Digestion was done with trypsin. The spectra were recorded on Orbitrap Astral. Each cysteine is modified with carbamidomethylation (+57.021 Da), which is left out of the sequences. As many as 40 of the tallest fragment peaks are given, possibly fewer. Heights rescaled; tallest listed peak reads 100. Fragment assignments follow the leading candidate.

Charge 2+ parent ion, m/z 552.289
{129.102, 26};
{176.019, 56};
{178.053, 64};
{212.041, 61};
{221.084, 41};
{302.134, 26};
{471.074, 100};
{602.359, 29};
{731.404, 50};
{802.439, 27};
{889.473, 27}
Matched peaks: y6 (602.359), y7 (731.404), y8 (802.439), y9 (889.473), b3 (302.134)
Ranked matches: {"VDSAEALATAR": "90%"}
PTMs: none; Elemental formula: C45H78N14O18; Share of listed intensity explained: 31%; Bonds covered: 4 of 10